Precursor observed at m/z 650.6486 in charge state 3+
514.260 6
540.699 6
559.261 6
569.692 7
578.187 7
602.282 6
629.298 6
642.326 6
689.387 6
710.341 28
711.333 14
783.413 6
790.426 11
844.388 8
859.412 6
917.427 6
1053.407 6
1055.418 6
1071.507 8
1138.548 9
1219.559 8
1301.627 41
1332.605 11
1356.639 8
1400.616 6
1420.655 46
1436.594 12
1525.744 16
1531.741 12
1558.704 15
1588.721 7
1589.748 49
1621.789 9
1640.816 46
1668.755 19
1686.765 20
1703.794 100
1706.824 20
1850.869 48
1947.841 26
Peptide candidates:
* VFNGLSNM(ox)GSHTGKELDK: 0.90
Formula: C82H132N24O29S
Calculated mass: 1948.9313 Da
Error: -3.7 ppm
Intensity explained: 46%
Bonds covered: 7 of 17
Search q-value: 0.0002
Protein match: Suprabasin (SBSN, Q6UWP8)
Protein's organism: Homo sapiens
Precursor neutral mass: 1948.924 Da
What each peak is:
514.260 6 b5-NH3
540.699 6 ?
559.261 6 ?
569.692 7 ?
578.187 7 ?
602.282 6 ?
629.298 6 ?
642.326 6 ?
689.387 6 y6
710.341 28 y13++
711.333 14 ?
783.413 6 ?
790.426 11 y7
844.388 8 ?
859.412 6 ?
917.427 6 y17-NH3++
1053.407 6 ?
1055.418 6 ?
1071.507 8 ?
1138.548 9 ?
1219.559 8 ?
1301.627 41 ?
1332.605 11 y12
1356.639 8 ?
1400.616 6 ?
1420.655 46 ?
1436.594 12 ?
1525.744 16 y15-CH4SO
1531.741 12 ?
1558.704 15 b15-NH3
1588.721 7 ?
1589.748 49 y15
1621.789 9 ?
1640.816 46 ?
1668.755 19 ?
1686.765 20 y16-NH3
1703.794 100 y16
1706.824 20 ?
1850.869 48 y17
1947.841 26 ?

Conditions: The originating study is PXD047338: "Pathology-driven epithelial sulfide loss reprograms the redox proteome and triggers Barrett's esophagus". The sample comes from Homo sapiens. Recorded for this sample: material: esophageal biopsy. Proteins were subjected to digestion with trypsin. These spectra were measured on timsTOF Pro 2.